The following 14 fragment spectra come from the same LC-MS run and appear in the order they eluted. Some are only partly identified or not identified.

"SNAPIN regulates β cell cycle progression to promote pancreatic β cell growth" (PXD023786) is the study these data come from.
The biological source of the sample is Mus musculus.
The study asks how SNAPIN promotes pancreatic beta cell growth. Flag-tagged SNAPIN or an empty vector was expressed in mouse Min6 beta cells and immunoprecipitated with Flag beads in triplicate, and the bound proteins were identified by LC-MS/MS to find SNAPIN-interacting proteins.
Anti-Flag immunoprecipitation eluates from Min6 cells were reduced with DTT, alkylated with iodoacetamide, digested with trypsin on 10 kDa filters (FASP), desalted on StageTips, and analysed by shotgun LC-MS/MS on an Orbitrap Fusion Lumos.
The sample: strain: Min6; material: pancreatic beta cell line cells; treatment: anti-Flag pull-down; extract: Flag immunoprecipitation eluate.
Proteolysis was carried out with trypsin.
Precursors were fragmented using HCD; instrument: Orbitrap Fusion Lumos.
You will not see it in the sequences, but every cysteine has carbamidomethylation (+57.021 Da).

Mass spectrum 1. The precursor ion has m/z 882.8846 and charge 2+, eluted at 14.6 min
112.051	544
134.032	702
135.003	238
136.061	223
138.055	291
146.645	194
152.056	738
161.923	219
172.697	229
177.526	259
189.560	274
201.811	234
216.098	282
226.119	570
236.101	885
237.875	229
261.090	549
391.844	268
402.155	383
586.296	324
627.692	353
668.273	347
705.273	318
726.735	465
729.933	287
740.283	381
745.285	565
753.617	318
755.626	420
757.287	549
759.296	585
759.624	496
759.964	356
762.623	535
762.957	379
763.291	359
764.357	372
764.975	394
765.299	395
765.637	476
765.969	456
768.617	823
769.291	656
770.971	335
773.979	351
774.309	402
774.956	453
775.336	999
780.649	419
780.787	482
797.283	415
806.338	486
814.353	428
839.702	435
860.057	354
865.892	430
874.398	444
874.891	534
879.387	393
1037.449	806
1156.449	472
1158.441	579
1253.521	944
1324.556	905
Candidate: TNPQASESADSSETANR - probable
Calculated mass: 1763.7558 Da
Share of listed intensity explained: 18%
From protein: Protein NPAT (Npat, Q8BMA5)
What each peak is: 216.098 (b2), 764.357 (y7), 775.336 (y15(2+)), 879.387 (y8), 1037.449 (y10), 1158.441 (b12-NH3), 1253.521 (y12), 1324.556 (y13)

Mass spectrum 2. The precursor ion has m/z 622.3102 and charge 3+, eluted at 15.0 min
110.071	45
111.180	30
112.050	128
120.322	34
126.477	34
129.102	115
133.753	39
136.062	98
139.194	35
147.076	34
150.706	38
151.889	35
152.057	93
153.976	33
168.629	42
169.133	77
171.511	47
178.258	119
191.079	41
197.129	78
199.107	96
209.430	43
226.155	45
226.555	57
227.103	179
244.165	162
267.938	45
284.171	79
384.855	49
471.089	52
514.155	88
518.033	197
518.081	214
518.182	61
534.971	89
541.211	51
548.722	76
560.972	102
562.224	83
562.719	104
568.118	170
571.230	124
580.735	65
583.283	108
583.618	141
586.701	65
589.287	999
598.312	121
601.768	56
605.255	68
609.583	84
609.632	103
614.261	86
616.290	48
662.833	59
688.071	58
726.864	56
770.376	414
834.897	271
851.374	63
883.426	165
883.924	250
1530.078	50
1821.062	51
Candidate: VPESQEGSGQRPGQPSPK - probable
Calculated mass: 1863.9075 Da
Share of listed intensity explained: 42%
From protein: Zinc finger protein 629 (Znf629, Q6A085)
What each peak is: 129.102 (y1-H2O), 169.133 (a2), 197.129 (b2), 226.155 (y2-H2O), 244.165 (y2), 589.287 (y17(3+)), 598.312 (y12(2+)), 662.833 (y13(2+)), 726.864 (y14(2+)), 770.376 (y15(2+)), 834.897 (y16(2+)), 883.426 (y17(2+)), 883.924 (y17(2+) 13C)

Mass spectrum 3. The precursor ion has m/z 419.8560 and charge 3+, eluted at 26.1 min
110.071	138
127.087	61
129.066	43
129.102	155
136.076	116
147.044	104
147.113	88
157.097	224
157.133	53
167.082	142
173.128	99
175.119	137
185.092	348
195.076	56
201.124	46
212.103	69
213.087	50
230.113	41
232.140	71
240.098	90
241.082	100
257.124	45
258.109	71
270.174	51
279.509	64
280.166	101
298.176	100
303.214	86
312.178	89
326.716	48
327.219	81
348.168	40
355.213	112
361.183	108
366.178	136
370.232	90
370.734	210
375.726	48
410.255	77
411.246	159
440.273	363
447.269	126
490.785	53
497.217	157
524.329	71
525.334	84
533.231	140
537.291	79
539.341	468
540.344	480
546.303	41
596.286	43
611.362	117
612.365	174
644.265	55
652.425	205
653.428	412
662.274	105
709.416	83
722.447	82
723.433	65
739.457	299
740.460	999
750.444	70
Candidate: HIDMVEGDEGR - probable
Calculated mass: 1256.5456 Da
Share of listed intensity explained: 13%
From protein: Hexokinase-2 (Hk2, O08528)
What each peak is: 110.071 (Imm-H), 175.119 (y1), 232.140 (y2), 348.168 (b3-H2O), 361.183 (y3), 366.178 (b3), 497.217 (b4), 533.231 (y5), 596.286 (b5), 644.265 (y6-H2O), 662.274 (y6)

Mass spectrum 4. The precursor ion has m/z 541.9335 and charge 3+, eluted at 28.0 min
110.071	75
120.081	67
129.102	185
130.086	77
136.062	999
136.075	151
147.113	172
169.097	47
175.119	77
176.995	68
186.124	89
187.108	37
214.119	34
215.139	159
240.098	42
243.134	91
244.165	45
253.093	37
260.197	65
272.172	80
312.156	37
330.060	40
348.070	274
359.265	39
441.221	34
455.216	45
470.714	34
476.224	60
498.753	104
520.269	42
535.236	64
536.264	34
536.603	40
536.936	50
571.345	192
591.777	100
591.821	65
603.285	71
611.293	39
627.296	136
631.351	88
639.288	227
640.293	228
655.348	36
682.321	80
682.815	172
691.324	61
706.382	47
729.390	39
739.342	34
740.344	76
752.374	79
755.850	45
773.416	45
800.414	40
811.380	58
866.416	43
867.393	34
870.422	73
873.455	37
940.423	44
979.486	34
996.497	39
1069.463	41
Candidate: LEQALEEAHQEGNR - probable
Calculated mass: 1622.7649 Da
Share of listed intensity explained: 24%
From protein: CDK5 regulatory subunit-associated protein 2 (Cdk5rap2, Q8K389)
What each peak is: 110.071 (Imm-H), 175.119 (y1), 215.139 (a2), 243.134 (b2), 470.714 (y8(2+)), 535.236 (y9(2+)), 591.777 (y10(2+)), 603.285 (y5), 627.296 (y11(2+)), 682.321 (y12-H2O(2+)), 682.815 (y12-NH3(2+)), 691.324 (y12(2+)), 740.344 (y6), 755.850 (y13(2+)), 811.380 (y7), 940.423 (y8), 1069.463 (y9)

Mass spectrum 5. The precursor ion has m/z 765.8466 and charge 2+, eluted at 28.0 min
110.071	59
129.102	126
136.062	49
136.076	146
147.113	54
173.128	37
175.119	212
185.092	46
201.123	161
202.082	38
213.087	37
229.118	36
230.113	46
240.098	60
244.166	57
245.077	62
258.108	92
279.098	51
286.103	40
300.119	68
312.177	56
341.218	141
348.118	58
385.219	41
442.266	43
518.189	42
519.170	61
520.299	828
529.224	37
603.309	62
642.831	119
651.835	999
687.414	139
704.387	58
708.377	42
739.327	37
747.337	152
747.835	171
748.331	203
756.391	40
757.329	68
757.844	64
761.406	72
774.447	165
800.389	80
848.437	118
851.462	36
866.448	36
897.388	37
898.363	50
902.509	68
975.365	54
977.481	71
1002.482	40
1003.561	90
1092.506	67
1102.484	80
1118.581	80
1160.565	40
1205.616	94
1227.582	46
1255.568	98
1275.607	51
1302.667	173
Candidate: SSEGEQDLQDTPPK - probable
Calculated mass: 1529.6845 Da
Share of listed intensity explained: 9%
From protein: Ribosomal RNA processing protein 1 homolog A (Rrp1, P56183)
What each peak is: 129.102 (y1-H2O), 147.113 (y1), 244.166 (y2), 286.103 (b3-H2O), 341.218 (y3), 442.266 (y4), 757.329 (precursor-NH3(2+)), 1227.582 (y11)

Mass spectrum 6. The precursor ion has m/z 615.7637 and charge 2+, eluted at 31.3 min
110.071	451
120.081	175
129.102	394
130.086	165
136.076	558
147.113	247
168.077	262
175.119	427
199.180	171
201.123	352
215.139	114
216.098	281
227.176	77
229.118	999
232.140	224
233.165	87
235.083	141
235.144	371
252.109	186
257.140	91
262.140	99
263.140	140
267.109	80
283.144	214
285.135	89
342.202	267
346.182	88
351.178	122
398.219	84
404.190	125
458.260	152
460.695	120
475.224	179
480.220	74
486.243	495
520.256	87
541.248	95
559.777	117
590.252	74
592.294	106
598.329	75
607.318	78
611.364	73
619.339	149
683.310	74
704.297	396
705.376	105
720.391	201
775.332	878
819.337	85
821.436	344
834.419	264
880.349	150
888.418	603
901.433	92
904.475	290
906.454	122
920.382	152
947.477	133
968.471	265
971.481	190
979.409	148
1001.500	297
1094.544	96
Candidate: NHVMEGDWDK - probable
Calculated mass: 1229.5135 Da
Share of listed intensity explained: 14%
From protein: WD repeat-containing protein 26 (Wdr26, Q8C6G8)
What each peak is: 110.071 (Imm-H), 129.102 (y1-H2O), 130.086 (y1-NH3), 147.113 (y1), 235.083 (b2-NH3), 252.109 (b2), 262.140 (y2), 351.178 (b3), 880.349 (y7)

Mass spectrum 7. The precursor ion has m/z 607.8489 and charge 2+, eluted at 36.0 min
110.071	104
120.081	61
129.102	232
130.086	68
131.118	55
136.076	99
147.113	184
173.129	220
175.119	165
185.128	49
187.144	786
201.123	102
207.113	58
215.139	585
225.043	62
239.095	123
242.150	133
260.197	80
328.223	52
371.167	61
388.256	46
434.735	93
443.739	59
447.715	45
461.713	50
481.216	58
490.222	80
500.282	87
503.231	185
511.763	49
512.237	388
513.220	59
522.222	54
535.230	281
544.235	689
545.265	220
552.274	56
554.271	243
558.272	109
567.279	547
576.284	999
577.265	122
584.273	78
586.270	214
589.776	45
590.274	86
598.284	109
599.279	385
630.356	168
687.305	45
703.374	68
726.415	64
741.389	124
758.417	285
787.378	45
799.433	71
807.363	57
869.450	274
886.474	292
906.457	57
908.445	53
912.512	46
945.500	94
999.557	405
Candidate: TLLQQNQQLK picked at isotope +1 - probable
Calculated mass: 1212.6826 Da
Share of listed intensity explained: 35%
What each peak is: 129.102 (y1-H2O), 130.086 (y1-NH3), 147.113 (y1), 187.144 (a2), 215.139 (b2), 260.197 (y2), 328.223 (b3), 371.167 (internal-QQN), 388.256 (y3), 443.739 (y7(2+)), 500.282 (y8(2+)), 630.356 (y5), 741.389 (y6-NH3), 758.417 (y6), 869.450 (y7-NH3), 886.474 (y7), 999.557 (y8)

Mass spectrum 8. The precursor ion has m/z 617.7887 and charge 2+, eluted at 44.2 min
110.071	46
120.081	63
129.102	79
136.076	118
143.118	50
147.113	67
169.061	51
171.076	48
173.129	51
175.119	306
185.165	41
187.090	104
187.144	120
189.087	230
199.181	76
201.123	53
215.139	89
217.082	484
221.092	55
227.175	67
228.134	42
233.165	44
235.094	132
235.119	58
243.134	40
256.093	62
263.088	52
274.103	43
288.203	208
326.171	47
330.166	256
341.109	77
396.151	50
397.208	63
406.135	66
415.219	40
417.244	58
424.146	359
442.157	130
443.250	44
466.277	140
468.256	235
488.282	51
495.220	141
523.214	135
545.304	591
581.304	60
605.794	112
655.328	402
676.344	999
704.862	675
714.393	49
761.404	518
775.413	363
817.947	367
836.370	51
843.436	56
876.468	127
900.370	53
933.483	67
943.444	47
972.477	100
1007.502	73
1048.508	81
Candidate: MMEEFVPHSK - probable
Calculated mass: 1233.5522 Da
Share of listed intensity explained: 9%
From protein: Nck-associated protein 1 (Nckap1, P28660)
What each peak is: 110.071 (Imm-H), 120.081 (Imm-F), 129.102 (y1-H2O), 147.113 (y1), 235.094 (a2), 263.088 (b2), 468.256 (y4), 714.393 (y6), 843.436 (y7), 972.477 (y8)
Probable second peptide in the scan: SELLVVTQERDDYKR, charge 3, m/z 617.66; its peaks: 175.119 (y1), 217.082 (b2), 330.166 (b3), 443.250 (b4), 466.277 (y3), 581.304 (y4)

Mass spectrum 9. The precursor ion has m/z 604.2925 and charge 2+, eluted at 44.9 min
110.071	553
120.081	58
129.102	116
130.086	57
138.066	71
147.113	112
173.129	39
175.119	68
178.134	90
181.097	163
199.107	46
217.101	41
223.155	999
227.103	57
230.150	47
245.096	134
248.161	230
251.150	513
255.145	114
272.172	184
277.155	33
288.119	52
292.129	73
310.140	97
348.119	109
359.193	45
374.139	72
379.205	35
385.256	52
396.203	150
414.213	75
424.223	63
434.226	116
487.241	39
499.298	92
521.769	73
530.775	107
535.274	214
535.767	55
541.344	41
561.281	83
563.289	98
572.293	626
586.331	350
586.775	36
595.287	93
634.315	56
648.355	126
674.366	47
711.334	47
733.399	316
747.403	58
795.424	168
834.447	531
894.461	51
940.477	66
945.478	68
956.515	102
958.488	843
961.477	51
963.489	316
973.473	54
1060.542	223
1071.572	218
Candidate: M(ox)PETFSNLPR - confident
Calculated mass: 1206.5703 Da
Share of listed intensity explained: 38%
From protein: NEDD4 family-interacting protein 1 (Ndfip1, Q8R0W6)
What each peak is: 120.081 (Imm-F), 175.119 (y1), 181.097 (b2-CH4SO), 217.101 (a2), 245.096 (b2), 255.145 (y2-NH3), 272.172 (y2), 310.140 (b3-CH4SO), 374.139 (b3), 385.256 (y3), 499.298 (y4), 521.769 (y9-H2O(2+)), 530.775 (y9(2+)), 572.293 (precursor-CH4SO(2+)), 586.331 (y5), 595.287 (precursor-H2O(2+)), 733.399 (y6), 834.447 (y7), 945.478 (y8-H2O), 963.489 (y8), 1060.542 (y9)
Probable second peptide in the scan: HIYFITGETK, charge 2, m/z 604.82; its peaks: 147.113 (y1), 248.161 (y2), 251.150 (b2), 414.213 (b3), 434.226 (y4), 535.274 (y5), 561.281 (b4), 648.355 (y6), 674.366 (b5), 795.424 (y7), 958.488 (y8), 961.477 (b8), 1071.572 (y9)

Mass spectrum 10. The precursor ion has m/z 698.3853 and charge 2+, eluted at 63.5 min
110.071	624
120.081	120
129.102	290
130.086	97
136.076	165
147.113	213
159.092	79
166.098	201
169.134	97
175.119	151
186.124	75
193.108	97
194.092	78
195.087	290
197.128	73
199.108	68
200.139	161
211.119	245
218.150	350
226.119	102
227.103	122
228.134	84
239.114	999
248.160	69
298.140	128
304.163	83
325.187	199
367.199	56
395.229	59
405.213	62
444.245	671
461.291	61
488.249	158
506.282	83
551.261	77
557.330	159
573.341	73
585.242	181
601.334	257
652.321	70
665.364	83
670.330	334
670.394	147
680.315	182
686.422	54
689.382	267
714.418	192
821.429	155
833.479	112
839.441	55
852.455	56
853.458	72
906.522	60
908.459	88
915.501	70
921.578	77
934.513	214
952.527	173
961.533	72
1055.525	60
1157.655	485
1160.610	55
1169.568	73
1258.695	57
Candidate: HTPVQYLLPEAK - confident
Calculated mass: 1394.7558 Da
Share of listed intensity explained: 68%
From protein: Carboxy-terminal domain RNA polymerase II polypeptide A small phosphatase 1 (Ctdsp1, P58466)
What each peak is: 110.071 (Imm-H), 129.102 (y1-H2O), 130.086 (y1-NH3), 136.076 (Imm-Y), 147.113 (y1), 169.134 (internal-PV-CO), 197.128 (internal-PV), 199.108 (internal-TP), 200.139 (y2-H2O), 211.119 (a2), 218.150 (y2), 227.103 (internal-PE), 228.134 (internal-VQ), 239.114 (b2), 298.140 (internal-PEA), 325.187 (internal-PVQ), 405.213 (internal-QYL), 444.245 (y4), 488.249 (internal-PVQY), 557.330 (y5), 601.334 (internal-PVQYL), 689.382 (precursor-H2O(2+)), 714.418 (internal-PVQYLL), 821.429 (b7-H2O), 833.479 (y7), 839.441 (b7), 934.513 (b8-H2O), 952.527 (b8), 961.533 (y8), 1157.655 (y10), 1160.610 (b10-H2O), 1258.695 (y11)

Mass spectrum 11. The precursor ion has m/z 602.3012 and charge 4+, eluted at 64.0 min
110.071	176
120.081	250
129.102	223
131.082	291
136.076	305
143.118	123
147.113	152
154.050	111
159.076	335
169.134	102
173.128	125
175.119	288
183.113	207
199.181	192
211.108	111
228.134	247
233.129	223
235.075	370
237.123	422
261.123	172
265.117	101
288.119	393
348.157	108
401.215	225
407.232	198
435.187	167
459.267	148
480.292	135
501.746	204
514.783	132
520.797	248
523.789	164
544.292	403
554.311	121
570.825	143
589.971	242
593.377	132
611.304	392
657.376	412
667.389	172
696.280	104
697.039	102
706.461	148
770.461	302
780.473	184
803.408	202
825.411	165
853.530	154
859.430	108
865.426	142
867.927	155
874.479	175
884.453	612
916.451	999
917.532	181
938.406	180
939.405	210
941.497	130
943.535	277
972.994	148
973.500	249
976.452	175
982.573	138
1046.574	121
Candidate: LNSM(ox)LPEAERLEPFSM(ox)KPER - probable
Calculated mass: 2405.1719 Da
Share of listed intensity explained: 28%
From protein: BLOC-1-related complex subunit 5 (Borcs5, Q9D920)
What each peak is: 120.081 (Imm-F), 175.119 (y1), 211.108 (b2-NH3), 228.134 (b2), 348.157 (internal-SM(ox)L), 401.215 (y3), 611.304 (y15(3+)), 803.408 (y13(2+)), 867.927 (y14(2+)), 884.453 (y15-CH4SO(2+)), 916.451 (y15(2+)), 972.994 (y16(2+)), 973.500 (y16(2+) 13C)

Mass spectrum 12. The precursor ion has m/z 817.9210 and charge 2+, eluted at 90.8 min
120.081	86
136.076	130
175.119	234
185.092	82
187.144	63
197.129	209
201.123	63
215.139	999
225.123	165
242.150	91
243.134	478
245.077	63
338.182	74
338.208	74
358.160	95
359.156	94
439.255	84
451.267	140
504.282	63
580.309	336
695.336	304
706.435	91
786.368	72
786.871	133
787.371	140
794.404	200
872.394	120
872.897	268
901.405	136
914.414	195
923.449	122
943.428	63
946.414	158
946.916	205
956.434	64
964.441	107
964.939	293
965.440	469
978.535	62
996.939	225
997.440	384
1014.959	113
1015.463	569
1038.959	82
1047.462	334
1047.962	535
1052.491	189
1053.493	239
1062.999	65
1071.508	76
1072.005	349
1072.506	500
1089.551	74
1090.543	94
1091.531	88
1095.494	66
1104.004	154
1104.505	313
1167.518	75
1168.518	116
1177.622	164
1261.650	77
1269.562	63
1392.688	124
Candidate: SAAEVAQDVFDAVGKK - possible
What each peak is: 120.081 (Imm-F), 359.156 (b4), 580.309 (y11-H2O(2+)), 978.535 (y9), 1089.551 (y10-NH3), 1177.622 (y11)

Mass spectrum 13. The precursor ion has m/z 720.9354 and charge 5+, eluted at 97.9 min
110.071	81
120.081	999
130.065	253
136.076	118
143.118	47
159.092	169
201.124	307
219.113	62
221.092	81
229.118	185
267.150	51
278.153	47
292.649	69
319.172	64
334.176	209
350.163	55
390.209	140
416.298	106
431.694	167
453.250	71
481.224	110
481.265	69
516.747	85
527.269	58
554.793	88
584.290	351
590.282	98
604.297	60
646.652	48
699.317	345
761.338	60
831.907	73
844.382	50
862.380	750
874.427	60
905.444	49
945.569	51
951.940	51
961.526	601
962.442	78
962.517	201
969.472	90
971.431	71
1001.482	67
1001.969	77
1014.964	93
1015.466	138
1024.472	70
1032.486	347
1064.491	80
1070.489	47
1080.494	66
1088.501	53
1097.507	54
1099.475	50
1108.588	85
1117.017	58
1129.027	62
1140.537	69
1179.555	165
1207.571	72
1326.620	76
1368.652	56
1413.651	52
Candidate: VEM(ox)EDAHTAVVGIPHGLDNWSFFAVYDGHAGSR - confident
Calculated mass: 3599.6528 Da
Share of listed intensity explained: 64%
From protein: Protein phosphatase 1B (Ppm1b, P36993)
What each peak is: 110.071 (Imm-H), 120.081 (Imm-F), 136.076 (Imm-Y), 159.092 (Imm-W), 201.124 (a2), 219.113 (internal-FA), 229.118 (b2), 292.649 (y6(2+)), 319.172 (y3), 334.176 (internal-AVY), 350.163 (y7(2+)), 390.209 (y4), 431.694 (y8(2+)), 481.224 (y9(2+)), 516.747 (y10(2+)), 527.269 (y5), 584.290 (y6), 590.282 (y11(2+)), 699.317 (y7), 862.380 (y8), 962.442 (y17-H2O(2+)), 1015.466 (y10-NH3), 1032.486 (y10), 1099.475 (b10), 1117.017 (y20(2+)), 1129.027 (b21-H2O(2+)), 1179.555 (y11), 1326.620 (y12), 1368.652 (b13), 1413.651 (y13)

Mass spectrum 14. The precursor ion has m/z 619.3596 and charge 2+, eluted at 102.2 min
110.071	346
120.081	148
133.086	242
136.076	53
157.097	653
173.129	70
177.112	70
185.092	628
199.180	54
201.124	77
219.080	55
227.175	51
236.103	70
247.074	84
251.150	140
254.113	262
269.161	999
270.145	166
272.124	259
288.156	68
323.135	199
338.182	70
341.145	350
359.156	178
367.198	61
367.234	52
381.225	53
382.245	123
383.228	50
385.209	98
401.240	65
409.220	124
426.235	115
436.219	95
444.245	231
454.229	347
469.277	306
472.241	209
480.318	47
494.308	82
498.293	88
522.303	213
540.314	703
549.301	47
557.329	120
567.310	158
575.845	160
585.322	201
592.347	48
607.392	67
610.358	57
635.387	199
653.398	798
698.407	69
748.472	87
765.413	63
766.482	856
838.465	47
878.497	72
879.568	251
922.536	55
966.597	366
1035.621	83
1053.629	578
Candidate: SPSSLLIASLHL - confident
Calculated mass: 1236.7078 Da
Share of listed intensity explained: 86%
From protein: Protein FAM91A1 (Fam91a1, Q3UVG3)
What each peak is: 110.071 (Imm-H), 157.097 (a2), 173.129 (internal-SL-CO), 185.092 (b2), 199.180 (internal-LL-CO), 201.124 (internal-SL), 227.175 (internal-LL), 251.150 (y2-H2O), 254.113 (b3-H2O), 269.161 (y2), 270.145 (internal-SSL-H2O), 272.124 (b3), 288.156 (internal-SSL), 338.182 (internal-SLH), 341.145 (b4-H2O), 359.156 (b4), 382.245 (y3), 385.209 (internal-PSSL), 401.240 (internal-SSLL), 409.220 (internal-ASLH), 444.245 (a5), 454.229 (b5-H2O), 469.277 (y4), 472.241 (b5), 498.293 (internal-PSSLL), 522.303 (y5-H2O), 540.314 (y5), 557.329 (a6), 567.310 (b6-H2O), 575.845 (y11(2+)), 585.322 (b6), 610.358 (precursor-H2O(2+)), 635.387 (y6-H2O), 653.398 (y6), 698.407 (b7), 748.472 (y7-H2O), 766.482 (y7), 838.465 (b9-H2O), 879.568 (y8), 966.597 (y9), 1035.621 (y10-H2O), 1053.629 (y10)